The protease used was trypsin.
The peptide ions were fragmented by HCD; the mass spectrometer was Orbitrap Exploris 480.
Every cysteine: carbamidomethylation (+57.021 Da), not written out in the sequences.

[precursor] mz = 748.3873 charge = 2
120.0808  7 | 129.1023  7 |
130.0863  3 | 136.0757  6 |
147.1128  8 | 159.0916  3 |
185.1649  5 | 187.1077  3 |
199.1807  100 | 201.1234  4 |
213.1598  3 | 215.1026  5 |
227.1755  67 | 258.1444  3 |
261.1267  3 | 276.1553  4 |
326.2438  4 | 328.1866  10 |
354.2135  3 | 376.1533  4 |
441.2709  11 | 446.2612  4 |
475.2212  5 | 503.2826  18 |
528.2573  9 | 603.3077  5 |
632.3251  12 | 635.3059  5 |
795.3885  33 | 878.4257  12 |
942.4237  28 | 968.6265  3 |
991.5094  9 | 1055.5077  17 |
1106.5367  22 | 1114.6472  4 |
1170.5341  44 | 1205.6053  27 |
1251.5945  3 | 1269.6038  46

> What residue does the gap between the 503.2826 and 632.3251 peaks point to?
Peak-to-peak difference 129.0425; matches glutamate (E), residue mass 129.0426.

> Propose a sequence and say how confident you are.
  LIVDLM[Oxidation]YEGGLEK (confident, 99%)

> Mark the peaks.
147.1128 [y1+]; 276.1553 [y2+]; 446.2612 [y4+]; 503.2826 [y5+]; 632.3251 [y6+]; 795.3885 [y7+]; 942.4237 [y8+]; 1055.5077 [y9+]; 528.2573 [y9++]; 1170.5341 [y10+]; 1269.6038 [y11+]; 635.3059 [y11++]; 227.1755 [b2+]; 326.2438 [b3+]; 441.2709 [b4+]; 129.1023 [y1-H2O+]; 130.0863 [y1-NH3+]; 258.1444 [y2-H2O+]; 878.4257 [y8-CH4SO+]; 991.5094 [y9-CH4SO+]; 1106.5367 [y10-CH4SO+]; 1205.6053 [y11-CH4SO+]; 1251.5945 [y11-H2O+]; 603.3077 [y11-CH4SO++]; 199.1807 [a2+]; 185.1649 [IV-CO internal]; 187.1077 [VD-CO internal]; 213.1598 [IV internal]; 215.1026 [VD internal]; 261.1267 [LM[Oxidation] internal]; 328.1866 [IVD internal]; 376.1533 [DLM[Oxidation] internal]; 475.2212 [VDLM[Oxidation] internal]; 136.0757 [immonium Y]

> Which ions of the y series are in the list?
y1, y2, y4, y5, y6, y7, y8, y9, y10 and y11.

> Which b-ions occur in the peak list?
b2, b3 and b4.

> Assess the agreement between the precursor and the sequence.
The expected m/z is 748.3893, making the error -2.6 ppm.